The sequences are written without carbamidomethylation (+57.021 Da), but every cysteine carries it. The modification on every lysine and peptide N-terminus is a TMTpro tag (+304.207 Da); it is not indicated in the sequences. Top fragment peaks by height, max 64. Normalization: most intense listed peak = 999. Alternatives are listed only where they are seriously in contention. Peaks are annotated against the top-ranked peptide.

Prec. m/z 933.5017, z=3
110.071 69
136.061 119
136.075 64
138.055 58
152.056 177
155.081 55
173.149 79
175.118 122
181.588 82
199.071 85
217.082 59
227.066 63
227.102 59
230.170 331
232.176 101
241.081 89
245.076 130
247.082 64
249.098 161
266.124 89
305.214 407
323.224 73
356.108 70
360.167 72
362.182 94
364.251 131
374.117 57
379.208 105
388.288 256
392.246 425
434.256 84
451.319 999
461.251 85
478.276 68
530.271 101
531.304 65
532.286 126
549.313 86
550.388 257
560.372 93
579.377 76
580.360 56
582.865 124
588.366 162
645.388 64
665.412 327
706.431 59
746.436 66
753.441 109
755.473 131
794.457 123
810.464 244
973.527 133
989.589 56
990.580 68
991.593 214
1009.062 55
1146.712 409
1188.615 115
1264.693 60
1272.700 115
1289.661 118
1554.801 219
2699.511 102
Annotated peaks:
* 451.319 = y1 +K
* 579.377 = y2 +Q
* 753.441 = y4 +SS
* 810.464 = y5 +G
* 973.527 = y6 +Y
* 1188.615 = y9 +GSA
* 1289.661 = y10 +T
* 1554.801 = y13 +PPA
* 392.246 = b1 +S
* 588.366 = b3 +PV
* 645.388 = b4 +G
* 1146.712 = b6-H3PO4
* 706.431 = b9-H3PO4(2+)
* 364.251 = a1
* 560.372 = a3
* 136.075 = Imm-Y
* 305.214 = cleaved tag
Peptide: SPVGKS(+79.97)PPATGSAYGSSQK (prob. 0.98)
Modified residues: phosphorylation on S6
Theoretical neutral mass: 2797.4833 Da
Precursor error: -0.0 ppm
Intensity explained: 43%
Backbone bonds with an ion: 11 of 18
Protein: Thyroid hormone receptor-associated protein 3 (Thrap3, Q569Z6)
Species: Mus musculus

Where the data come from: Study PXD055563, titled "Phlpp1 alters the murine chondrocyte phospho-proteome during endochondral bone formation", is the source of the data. This one is from Mus musculus. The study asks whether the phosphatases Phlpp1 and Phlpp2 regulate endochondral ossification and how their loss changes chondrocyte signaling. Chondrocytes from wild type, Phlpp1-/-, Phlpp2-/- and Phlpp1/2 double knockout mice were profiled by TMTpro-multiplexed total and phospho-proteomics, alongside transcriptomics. Sample details: material: chondrocytes; extract: phosphopeptide enriched (Fe-NTA); fraction: 08. Digestion enzyme: trypsin. The experiment used Orbitrap Fusion Lumos as its mass spectrometer.